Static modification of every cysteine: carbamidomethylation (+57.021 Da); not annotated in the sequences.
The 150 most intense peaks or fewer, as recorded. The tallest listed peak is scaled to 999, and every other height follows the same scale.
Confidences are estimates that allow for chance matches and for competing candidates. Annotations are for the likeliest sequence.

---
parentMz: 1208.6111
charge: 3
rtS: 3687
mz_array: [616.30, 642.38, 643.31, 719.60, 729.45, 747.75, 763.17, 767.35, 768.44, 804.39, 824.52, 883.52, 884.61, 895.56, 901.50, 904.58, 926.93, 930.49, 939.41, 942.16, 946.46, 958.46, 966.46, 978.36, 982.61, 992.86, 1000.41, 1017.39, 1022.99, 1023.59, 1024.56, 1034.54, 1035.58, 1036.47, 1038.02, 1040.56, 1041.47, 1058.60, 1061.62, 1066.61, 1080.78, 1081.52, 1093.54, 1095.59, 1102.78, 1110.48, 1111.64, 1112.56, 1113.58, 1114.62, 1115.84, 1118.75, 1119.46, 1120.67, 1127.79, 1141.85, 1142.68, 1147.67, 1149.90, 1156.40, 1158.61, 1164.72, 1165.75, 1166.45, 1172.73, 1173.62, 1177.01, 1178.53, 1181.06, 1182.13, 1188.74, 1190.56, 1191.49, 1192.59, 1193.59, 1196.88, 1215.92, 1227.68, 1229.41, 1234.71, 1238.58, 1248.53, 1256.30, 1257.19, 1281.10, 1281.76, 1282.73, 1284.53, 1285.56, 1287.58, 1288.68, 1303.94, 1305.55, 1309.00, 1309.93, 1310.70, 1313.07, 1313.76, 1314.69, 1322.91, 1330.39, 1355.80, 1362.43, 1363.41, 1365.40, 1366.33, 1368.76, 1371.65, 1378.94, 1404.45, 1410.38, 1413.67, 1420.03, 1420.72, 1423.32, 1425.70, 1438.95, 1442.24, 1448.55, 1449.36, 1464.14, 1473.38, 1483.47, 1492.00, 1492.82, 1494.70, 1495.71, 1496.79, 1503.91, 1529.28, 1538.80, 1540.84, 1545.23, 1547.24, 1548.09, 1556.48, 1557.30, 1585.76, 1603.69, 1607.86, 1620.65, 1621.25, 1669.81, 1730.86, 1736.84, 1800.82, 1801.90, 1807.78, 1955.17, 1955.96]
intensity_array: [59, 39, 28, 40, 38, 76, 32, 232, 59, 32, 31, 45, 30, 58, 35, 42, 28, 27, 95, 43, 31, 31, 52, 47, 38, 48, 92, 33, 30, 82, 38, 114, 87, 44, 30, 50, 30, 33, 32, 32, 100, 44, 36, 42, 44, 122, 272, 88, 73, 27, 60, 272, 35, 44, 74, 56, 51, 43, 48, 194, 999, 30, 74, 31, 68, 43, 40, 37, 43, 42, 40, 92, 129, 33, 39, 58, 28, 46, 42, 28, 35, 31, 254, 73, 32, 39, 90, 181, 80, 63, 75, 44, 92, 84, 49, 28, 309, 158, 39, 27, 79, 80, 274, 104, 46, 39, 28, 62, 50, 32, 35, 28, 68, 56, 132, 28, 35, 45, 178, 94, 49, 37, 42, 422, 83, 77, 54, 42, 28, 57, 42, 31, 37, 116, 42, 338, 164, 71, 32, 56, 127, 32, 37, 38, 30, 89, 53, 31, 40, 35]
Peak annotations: 767.35 -> y6+, 966.46 -> y8+, 1023.59 -> y9+, 1110.48 -> y10+, 1494.70 -> y14+, 1607.86 -> y15+, 1736.84 -> y16+, 1807.78 -> y17+, 1034.54 -> y19++, 1156.40 -> y22++, 1256.30 -> y24++, 1313.07 -> y25++, 1362.43 -> y26++, 1448.55 -> y28++, 1492.00 -> y29++, 1556.48 -> y30++, 1620.65 -> y31++, 1080.78 -> y31+++, 642.38 -> b6+, 729.45 -> b7+, 901.50 -> b9+, 1000.41 -> b10+, 1313.76 -> b13+, 1669.81 -> b17+, 1158.61 -> b23++, 1191.49 -> y11-H2O+, 1190.56 -> y23-H2O++, 1547.24 -> y30-H2O++, 1024.56 -> y9+ isotope, 1314.69 -> b13+ isotope, 1495.71 -> y14+ isotope
Peptide: EAALKESGDVLLSGADIFAELGEVVSGAKPAYCEK, 99%
Mods: only the fixed ones | Elemental formula: C159H255N39O55S | Calculated mass: 3622.8076 Da | Precursor mass error: +1.1 ppm | Intensity explained: 43% | Bonds covered: 19 of 34 | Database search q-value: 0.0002 | From protein: Ketimine reductase mu-crystallin (Crym, Q9QYU4) | Residues: 251-285 | Protein's organism: Rattus norvegicus | Observed mass: 3622.811 Da

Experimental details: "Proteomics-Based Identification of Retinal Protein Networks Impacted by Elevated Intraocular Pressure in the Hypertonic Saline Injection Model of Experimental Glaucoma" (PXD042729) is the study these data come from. The sample material stems from Rattus norvegicus. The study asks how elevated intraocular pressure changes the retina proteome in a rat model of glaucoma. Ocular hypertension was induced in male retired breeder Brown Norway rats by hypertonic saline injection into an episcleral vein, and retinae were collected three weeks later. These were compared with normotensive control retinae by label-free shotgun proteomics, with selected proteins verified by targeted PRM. Recorded for this sample: strain: Brown Norway; material: retina; health: ocular hypertension; treatment: hypertonic saline episcleral vein injection; time: 3 weeks after ocular hypertension. The digest was prepared with trypsin. The spectra were recorded on LTQ Orbitrap Velos. The fragment scans are low resolution (about ±0.5 m/z).